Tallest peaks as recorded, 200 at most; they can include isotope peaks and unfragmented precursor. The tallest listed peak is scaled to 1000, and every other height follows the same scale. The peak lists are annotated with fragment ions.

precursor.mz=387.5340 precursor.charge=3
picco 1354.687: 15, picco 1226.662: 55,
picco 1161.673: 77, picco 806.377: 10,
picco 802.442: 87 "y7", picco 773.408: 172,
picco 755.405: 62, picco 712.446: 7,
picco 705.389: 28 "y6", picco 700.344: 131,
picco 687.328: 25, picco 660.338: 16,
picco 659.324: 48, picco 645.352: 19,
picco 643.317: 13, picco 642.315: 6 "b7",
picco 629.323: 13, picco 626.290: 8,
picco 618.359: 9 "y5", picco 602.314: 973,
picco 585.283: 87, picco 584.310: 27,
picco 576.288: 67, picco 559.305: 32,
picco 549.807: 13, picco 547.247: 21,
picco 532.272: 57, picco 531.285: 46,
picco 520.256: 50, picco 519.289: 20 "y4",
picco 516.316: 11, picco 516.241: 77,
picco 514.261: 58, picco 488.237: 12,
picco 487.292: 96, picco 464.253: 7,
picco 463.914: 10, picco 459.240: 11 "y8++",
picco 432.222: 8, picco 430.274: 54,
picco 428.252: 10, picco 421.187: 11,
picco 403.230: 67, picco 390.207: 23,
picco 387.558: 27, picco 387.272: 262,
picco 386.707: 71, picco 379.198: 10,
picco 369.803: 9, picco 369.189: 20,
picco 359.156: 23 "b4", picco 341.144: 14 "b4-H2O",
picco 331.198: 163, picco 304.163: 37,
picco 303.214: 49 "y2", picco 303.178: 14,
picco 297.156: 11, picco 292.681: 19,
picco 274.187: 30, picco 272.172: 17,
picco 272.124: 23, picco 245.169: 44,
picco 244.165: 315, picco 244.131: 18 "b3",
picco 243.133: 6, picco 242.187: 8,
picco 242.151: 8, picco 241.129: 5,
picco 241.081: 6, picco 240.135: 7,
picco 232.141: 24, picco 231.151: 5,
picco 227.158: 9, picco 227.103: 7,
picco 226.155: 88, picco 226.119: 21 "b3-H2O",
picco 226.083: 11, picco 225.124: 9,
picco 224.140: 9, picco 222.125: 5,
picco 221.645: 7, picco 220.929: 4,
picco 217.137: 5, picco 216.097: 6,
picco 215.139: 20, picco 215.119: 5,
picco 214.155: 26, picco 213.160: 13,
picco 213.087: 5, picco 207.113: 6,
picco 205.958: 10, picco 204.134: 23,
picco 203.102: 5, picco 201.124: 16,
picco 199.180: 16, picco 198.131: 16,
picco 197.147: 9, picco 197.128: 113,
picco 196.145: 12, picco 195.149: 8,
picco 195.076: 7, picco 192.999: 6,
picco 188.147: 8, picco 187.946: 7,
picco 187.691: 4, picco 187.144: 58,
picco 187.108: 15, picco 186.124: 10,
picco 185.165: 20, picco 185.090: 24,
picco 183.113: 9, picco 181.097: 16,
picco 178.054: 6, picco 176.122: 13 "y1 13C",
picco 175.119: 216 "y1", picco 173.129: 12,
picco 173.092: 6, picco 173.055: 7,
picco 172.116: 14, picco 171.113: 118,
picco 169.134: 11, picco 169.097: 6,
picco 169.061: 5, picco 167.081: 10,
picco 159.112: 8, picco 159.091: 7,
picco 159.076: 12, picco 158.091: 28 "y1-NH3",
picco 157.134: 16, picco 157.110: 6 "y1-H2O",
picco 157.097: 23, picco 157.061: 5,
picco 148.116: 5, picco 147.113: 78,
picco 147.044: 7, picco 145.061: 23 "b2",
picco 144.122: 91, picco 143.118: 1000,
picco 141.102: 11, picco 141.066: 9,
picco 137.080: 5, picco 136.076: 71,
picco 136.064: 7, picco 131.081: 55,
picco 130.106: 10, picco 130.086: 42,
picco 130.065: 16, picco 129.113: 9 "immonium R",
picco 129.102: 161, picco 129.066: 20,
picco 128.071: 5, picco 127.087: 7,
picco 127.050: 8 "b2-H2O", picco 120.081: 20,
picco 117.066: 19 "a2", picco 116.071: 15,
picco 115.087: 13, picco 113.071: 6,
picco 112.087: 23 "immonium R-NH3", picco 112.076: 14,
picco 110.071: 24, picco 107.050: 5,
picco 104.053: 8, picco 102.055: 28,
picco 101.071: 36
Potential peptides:
1. SGVDPSVTDKR, fairly confident, 90%
Molecular formula: C47H81N15O19; Calculated mass: 1159.5833 Da; Precursor mass error: -2.7 ppm; Share of listed intensity explained: 9%; Backbone bonds with an ion: 8 of 10; From protein: Ankyrin repeat domain-containing protein 42 (Ankrd42, Q3V096); Location: 148-158; Species: Mus musculus; Measured neutral mass: 1159.580 Da

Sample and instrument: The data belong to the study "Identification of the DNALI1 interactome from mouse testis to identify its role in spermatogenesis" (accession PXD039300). Sample origin: Mus musculus. Sample conditions: material: testis; genotype: wild type; treatment: anti-DNALI1 immunoprecipitation; extract: anti-DNALI1 immunoprecipitate; method: Orbitrap Fusion HCD DDA. The proteins were cleaved with trypsin. Note that fragments of known charge are reported as if singly charged.